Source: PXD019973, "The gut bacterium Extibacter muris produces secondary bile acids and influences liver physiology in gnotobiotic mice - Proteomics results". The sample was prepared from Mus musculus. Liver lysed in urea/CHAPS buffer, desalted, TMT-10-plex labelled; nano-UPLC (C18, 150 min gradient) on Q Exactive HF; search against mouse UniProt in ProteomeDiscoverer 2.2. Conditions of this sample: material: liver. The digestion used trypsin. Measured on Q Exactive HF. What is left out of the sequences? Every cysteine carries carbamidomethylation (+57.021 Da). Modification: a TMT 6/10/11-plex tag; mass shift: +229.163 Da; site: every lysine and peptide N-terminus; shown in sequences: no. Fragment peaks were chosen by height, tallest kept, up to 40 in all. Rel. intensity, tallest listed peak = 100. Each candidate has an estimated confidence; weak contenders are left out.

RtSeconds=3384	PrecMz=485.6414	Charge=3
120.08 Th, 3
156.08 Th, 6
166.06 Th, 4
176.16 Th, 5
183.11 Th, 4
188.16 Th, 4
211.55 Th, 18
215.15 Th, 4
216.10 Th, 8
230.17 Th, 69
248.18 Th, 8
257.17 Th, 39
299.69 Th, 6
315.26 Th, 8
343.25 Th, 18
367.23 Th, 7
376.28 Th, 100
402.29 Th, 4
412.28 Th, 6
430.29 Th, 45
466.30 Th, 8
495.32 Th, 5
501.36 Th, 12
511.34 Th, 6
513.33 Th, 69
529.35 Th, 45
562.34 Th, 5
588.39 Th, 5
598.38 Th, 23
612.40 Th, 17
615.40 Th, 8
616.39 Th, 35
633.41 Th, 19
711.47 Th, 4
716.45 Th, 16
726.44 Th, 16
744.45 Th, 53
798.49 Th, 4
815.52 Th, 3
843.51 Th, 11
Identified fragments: {"216.10": "int SQ", "230.17": "intact tag", "257.17": "y2^2", "315.26": "a1", "343.25": "b1", "376.28": "y1", "402.29": "a2", "412.28": "b2-H2O", "430.29": "b2", "495.32": "y2-H2O", "501.36": "a3", "511.34": "b3-H2O", "513.33": "y2", "529.35": "b3", "588.39": "a4", "598.38": "b4-H2O", "612.40": "y3", "616.39": "b4", "711.47": "y4", "716.45": "a5", "726.44": "b5-H2O", "744.45": "b5", "815.52": "a6", "843.51": "b6"}
Shortlist:
* LSVSQVVHK, probability 0.99
Modified residues: only the fixed ones; Calculated monoisotopic mass: 1453.9022 Da; Error: +0.1 ppm; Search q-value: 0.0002; Measured neutral mass: 1453.902 Da